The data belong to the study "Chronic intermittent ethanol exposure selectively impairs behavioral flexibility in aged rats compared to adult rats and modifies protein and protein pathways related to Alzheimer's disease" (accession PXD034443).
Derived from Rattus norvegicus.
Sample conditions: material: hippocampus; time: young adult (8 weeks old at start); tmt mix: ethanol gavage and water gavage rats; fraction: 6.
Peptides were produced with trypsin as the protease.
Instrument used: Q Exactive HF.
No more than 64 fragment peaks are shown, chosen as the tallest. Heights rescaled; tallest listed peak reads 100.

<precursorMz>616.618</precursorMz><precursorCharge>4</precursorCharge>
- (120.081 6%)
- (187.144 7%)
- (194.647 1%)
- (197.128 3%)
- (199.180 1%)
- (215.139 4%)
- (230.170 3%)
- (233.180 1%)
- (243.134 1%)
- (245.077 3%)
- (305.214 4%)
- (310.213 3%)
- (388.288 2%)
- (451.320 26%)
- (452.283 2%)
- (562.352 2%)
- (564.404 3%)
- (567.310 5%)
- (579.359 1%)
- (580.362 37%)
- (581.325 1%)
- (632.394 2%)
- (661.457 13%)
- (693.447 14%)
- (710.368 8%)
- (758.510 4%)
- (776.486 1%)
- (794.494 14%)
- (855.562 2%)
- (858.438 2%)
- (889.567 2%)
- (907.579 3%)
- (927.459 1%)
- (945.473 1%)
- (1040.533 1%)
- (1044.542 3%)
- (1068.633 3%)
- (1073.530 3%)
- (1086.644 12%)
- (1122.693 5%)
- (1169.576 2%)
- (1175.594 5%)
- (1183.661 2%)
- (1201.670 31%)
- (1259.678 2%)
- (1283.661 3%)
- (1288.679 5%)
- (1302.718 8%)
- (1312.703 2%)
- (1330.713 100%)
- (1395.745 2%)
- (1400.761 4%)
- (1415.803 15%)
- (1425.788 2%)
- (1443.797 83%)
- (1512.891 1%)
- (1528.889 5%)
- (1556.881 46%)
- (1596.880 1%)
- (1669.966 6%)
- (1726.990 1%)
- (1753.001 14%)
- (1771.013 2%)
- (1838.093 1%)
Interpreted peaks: y1+ (451.32), y2+ (580.36), y3+ (693.45), y4+ (794.49), y5+ (907.58), b1+ (452.28), b2+ (567.31), b4+ (1086.64), b5+ (1201.67), b6+ (1330.71), b7+ (1443.80), b8+ (1556.88), b9+ (1669.97), b10+ (1771.01), y2-H2O+ (562.35), y4-H2O+ (776.49), y5-H2O+ (889.57), b4-H2O+ (1068.63), b5-H2O+ (1183.66), b6-H2O+ (1312.70), b7-H2O+ (1425.79), b10-H2O+ (1753.00), a6+ (1302.72), a7+ (1415.80), a8+ (1528.89), LT-CO internal (187.14), LT-H2O internal (197.13), LT internal (215.14), EI internal (243.13), DE internal (245.08), immonium F (120.08), tag ion (305.21)
What it could be: {"(tmtpro)-FDSK(tmtpro)DEILLTLEK(tmtpro)": "secure"}
Formula: C94[13C]21H190N18[15N]6O33
Share of listed intensity explained: 84%
Backbone bonds with an ion: 11 of 12
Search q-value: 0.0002
Taxon: Rattus norvegicus
Neutral mass: 2462.443 Da
Residues whose order the peaks leave open: S3-K4